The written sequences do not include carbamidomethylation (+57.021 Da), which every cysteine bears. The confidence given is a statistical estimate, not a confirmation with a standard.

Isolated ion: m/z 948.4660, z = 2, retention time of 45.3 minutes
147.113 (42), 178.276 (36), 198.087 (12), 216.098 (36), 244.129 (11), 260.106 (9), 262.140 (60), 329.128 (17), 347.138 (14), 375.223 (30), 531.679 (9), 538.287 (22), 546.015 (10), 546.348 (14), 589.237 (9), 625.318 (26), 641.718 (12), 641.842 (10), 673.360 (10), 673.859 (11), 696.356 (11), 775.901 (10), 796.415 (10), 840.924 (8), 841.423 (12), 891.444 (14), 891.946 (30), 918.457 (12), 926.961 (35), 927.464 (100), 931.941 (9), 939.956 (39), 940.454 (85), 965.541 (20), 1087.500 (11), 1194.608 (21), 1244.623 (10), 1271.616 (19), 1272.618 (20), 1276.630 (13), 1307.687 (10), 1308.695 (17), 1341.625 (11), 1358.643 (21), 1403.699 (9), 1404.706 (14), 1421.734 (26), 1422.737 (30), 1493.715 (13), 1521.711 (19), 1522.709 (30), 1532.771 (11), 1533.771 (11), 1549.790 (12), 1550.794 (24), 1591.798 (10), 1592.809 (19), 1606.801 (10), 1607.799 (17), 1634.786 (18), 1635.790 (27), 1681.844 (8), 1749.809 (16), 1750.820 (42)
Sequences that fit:
1. [Carbamyl]-ATMQNLNDRLASYLDK 0.85
Monoisotopic mass: 1894.9207 Da
Error: -1.7 ppm
Explained intensity: 64%
Backbone bonds with an ion: 14 of 15
Order not fixed by the main ion series: N7-D8
Explained peaks:
| m/z | ion |
|---|---|
| 147.113 | y1 |
| 198.087 | b2-H2O |
| 216.098 | b2 |
| 244.129 | y2-H2O |
| 260.106 | int(MQ) |
| 262.140 | y2 |
| 329.128 | b3-H2O |
| 347.138 | b3 |
| 375.223 | y3 |
| 538.287 | y4 |
| 589.237 | b5 |
| 625.318 | y5 |
| 696.356 | y6 |
| 840.924 | y14²⁺ |
| 841.423 | y14²⁺ M+1 |
| 891.444 | y15²⁺ |
| 939.956 | precursor-NH3²⁺ |
| 940.454 | precursor-NH3²⁺ M+1 |
| 965.541 | y8 |
| 1087.500 | b9 |
| 1194.608 | y10 |
| 1271.616 | b11 |
| 1272.618 | b11 M+1 |
| 1307.687 | y11 |
| 1341.625 | b12-NH3 |
| 1358.643 | b12 |
| 1404.706 | y12-NH3 |
| 1421.734 | y12 |
| 1422.737 | y12 M+1 |
| 1493.715 | a13 |
| 1521.711 | b13 |
| 1522.709 | b13 M+1 |
| 1532.771 | y13-NH3 |
| 1533.771 | y13-NH3 M+1 |
| 1549.790 | y13 |
| 1606.801 | a14 |
| 1607.799 | a14 M+1 |
| 1634.786 | b14 |
| 1635.790 | b14 M+1 |
| 1749.809 | b15 |

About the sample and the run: Species in the dataset: Homo sapiens and Mus musculus. The sample: genotype: JMJD5 catalytically dead mutant. The proteins underwent trypsin digestion. Instrument and fragmentation method: Orbitrap Fusion Lumos, HCD.